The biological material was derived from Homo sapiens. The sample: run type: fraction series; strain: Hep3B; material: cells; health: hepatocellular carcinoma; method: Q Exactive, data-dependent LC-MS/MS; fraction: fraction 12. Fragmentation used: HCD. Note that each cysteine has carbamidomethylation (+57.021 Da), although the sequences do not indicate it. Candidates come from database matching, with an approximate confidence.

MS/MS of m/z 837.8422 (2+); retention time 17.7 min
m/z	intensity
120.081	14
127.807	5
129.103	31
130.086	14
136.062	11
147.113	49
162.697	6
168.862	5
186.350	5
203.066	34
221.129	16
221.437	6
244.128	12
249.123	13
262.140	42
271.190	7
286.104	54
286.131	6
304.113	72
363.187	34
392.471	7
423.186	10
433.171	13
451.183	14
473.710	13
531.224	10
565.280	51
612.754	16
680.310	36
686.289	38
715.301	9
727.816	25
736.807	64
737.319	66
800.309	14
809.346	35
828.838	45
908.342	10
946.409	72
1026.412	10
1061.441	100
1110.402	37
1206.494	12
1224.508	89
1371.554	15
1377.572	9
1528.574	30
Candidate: SDTFYDHEDTTTDK
Confidence: almost certain
Chemical formula: C70H99N17O31
Precursor error: +0.3 ppm
Source protein: Dystroglycan 1 (DAG1, Q14118)
Taxon: Homo sapiens
Precursor neutral mass: 1673.670 Da
Matched peaks: immonium F 120.08 | y_1-H2O 129.10 | y_1-NH3 130.09 | y_1 147.11 | b_2 203.07 | TF-CO internal 221.13 | y_2-H2O 244.13 | TF internal 249.12 | y_2 262.14 | b_3-H2O 286.10 | b_3 304.11 | y_3 363.19 | a_4 423.19 | b_4-H2O 433.17 | b_4 451.18 | y_8²⁺ 473.71 | y_9²⁺ 531.22 | y_5 565.28 | y_10²⁺ 612.75 | y_6 680.31 | y_11²⁺ 686.29 | y_12-H2O²⁺ 727.82 | y_12²⁺ 736.81 | y_7 809.35 | prec-H2O²⁺ 828.84 | y_8 946.41 | y_9 1061.44 | b_9 1110.40 | y_10-H2O 1206.49 | y_10 1224.51 | b_13 1528.57